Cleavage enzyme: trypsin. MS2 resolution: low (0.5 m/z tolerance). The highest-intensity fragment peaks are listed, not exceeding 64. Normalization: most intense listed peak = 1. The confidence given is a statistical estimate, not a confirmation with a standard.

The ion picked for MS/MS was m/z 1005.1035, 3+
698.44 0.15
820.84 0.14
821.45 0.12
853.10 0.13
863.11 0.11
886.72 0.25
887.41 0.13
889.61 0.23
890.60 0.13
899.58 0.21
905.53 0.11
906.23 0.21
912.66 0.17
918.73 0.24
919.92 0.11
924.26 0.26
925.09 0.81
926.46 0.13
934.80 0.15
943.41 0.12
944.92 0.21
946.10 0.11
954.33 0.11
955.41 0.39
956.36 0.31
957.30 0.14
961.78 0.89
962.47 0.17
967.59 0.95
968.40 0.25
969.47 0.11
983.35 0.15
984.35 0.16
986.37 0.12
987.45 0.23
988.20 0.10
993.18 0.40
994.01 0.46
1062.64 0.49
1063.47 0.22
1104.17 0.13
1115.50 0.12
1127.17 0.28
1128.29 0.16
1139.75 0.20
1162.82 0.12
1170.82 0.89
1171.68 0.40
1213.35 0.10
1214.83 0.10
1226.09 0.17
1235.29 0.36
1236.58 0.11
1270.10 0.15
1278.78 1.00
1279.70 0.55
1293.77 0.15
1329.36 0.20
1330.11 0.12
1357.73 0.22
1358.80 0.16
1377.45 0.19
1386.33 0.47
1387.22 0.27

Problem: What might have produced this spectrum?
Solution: (+42.01)-AEGGTSESESMQHNLEAEKEEISGYMK
Assignment confidence: confident

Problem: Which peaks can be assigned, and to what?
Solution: 698.44 [y6]; 820.84 [y14^2]; 889.61 [y15^2]; 967.59 [y26^3]; 1062.64 [y18^2]; 1127.17 [y19^2]; 1170.82 [y20^2]; 1235.29 [y21^2]; 1236.58 [b12]; 1278.78 [y22^2]; 1329.36 [y23^2]; 1357.73 [y24^2]; 1386.33 [y25^2]

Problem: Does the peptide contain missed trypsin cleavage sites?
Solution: The missed-cleavage count is 1, with no cut after K19.

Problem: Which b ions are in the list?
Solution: b12.